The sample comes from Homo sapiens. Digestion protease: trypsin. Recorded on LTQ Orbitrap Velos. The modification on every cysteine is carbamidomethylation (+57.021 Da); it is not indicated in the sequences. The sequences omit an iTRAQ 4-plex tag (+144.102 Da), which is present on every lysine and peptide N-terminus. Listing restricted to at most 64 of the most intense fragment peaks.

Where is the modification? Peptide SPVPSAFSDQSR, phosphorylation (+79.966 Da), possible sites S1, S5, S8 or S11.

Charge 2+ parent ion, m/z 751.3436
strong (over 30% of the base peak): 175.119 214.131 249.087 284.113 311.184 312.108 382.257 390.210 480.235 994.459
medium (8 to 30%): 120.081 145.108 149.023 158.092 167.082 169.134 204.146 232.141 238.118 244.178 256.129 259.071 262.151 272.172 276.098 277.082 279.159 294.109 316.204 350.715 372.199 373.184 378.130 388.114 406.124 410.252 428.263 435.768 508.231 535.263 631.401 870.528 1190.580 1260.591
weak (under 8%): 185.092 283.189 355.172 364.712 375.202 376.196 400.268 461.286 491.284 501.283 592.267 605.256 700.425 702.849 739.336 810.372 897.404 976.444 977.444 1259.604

The observation of b1 at 312.108, y9 at 994.459 and y11 at 1190.580 is consistent with S1 and inconsistent with S5. The assignment to S1 agrees with b1 at 312.108, y9 at 994.459 and y11 at 1190.580, while the assignment to S8 does not. Looking at b1 at 312.108, y3 at 390.210 and y9 at 994.459, the match is with S1, not with S11. So it is S1: S[Phospho]PVPSAFSDQSR.

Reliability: firm, 99%
Peak labels: 175.119 (y1 +R); 262.151 (y2 +S); 390.210 (y3 +Q); 592.267 (y5 +SD); 739.336 (y6 +F); 810.372 (y7 +A); 897.404 (y8 +S); 994.459 (y9 +P); 1190.580 (y11 +PV); 312.108 (b1 +S[Phospho]); 508.231 (b3 +PV); 158.092 (y1-NH3); 372.199 (y3-H2O); 373.184 (y3-NH3); 976.444 (y9-H2O); 311.184 (b2-H3PO4); 410.252 (b3-H3PO4); 284.113 (a1); 480.235 (a3); 167.082 (int PS-H2O); 185.092 (int PS); 238.118 (int PSA-H2O); 256.129 (int PSA); 605.256 (int PSAFSD); 120.081 (immonium F); 145.108 (cleaved tag); 977.444 (y9-H2O 13C)